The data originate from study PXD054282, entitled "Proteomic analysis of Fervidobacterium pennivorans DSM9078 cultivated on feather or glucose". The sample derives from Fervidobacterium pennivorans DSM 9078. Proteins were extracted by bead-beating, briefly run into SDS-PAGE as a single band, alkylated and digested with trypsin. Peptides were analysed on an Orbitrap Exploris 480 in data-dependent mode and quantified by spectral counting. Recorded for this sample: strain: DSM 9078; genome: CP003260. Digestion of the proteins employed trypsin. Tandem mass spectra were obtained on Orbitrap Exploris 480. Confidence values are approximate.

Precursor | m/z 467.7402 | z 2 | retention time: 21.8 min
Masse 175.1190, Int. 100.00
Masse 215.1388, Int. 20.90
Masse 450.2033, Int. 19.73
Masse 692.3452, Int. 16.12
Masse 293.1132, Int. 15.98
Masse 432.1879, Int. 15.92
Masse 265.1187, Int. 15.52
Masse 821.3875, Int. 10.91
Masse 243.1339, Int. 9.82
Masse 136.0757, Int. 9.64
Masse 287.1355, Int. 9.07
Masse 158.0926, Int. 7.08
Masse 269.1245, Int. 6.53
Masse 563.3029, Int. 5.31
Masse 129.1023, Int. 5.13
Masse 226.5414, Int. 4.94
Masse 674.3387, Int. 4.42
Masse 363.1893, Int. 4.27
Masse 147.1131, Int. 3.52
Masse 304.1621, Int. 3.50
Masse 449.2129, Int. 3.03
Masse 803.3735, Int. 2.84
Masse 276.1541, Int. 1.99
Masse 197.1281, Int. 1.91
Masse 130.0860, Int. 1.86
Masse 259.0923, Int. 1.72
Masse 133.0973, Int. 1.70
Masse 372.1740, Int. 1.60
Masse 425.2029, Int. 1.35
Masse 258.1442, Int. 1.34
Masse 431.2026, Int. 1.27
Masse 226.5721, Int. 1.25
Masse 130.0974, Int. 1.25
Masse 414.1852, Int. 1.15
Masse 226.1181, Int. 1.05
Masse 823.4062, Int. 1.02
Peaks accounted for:
m/z 147.1131: y1
m/z 276.1541: y2
m/z 363.1893: y3
m/z 563.3029: y5
m/z 692.3452: y6
m/z 821.3875: y7
m/z 243.1339: b2
m/z 372.1740: b3
m/z 129.1023: y1-H2O
m/z 130.0860: y1-NH3
m/z 258.1442: y2-H2O
m/z 674.3387: y6-H2O
m/z 803.3735: y7-H2O
m/z 215.1388: a2
Rank 1: LEELSSEK - firm
Molecular formula: C39H67N9O17
Calculated monoisotopic mass: 933.4655 Da
Precursor error: +0.4 ppm
Protein match: ABC-type maltose transport systems, permease component (Ferpe_0982, H9UC49)
Position in protein: 196-203
Protein's organism: Fervidobacterium pennivorans
Observed mass: 933.466 Da
Order not shown by the fragments: L4-S5